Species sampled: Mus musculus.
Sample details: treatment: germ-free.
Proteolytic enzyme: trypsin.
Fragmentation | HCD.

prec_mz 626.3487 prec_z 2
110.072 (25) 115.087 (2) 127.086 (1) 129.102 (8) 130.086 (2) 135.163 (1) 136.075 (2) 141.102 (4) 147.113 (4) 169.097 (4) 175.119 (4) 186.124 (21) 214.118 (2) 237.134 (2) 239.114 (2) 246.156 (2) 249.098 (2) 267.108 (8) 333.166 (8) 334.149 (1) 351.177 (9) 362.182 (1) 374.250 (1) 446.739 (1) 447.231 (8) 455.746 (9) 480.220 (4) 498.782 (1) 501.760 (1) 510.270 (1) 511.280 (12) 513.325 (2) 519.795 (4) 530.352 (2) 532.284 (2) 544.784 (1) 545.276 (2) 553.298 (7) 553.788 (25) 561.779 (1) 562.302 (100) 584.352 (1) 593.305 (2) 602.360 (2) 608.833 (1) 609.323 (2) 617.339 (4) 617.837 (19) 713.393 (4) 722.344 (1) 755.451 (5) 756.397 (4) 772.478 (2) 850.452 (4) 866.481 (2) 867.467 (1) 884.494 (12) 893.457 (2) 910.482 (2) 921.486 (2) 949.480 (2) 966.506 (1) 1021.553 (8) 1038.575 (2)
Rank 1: NVHELERARK (confident, 99%)
Mods: none
Elemental formula: C52H90N20O16
Calculated monoisotopic mass: 1250.6844 Da
Share of listed intensity explained: 48%
Backbone bonds with an ion: 8 of 9
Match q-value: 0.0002
Peak identities: imm H = 110.072 | y1-H2O = 129.102 | y1-NH3 = 130.086 | y1 = 147.113 | a2 = 186.124 | b2 = 214.118 | VH internal = 237.134 | HE-CO internal = 239.114 | HE-H2O internal = 249.098 | HE internal = 267.108 | b3-H2O = 333.166 | b3-NH3 = 334.149 | b3 = 351.177 | y3 = 374.250 | b4 = 480.220 | y8-NH3²⁺ = 511.280 | y4-NH3 = 513.325 | y8²⁺ = 519.795 | y4 = 530.352 | b9-NH3²⁺ = 544.784 | b9²⁺ = 553.298 | b5 = 593.305 | parent-H2O²⁺ = 617.339 | parent-NH3²⁺ = 617.837 | b6 = 722.344 | y6-NH3 = 755.451 | y6 = 772.478 | y7-NH3 = 884.494 | a8 = 921.486 | b8 = 949.480 | y8-NH3 = 1021.553 | y8 = 1038.575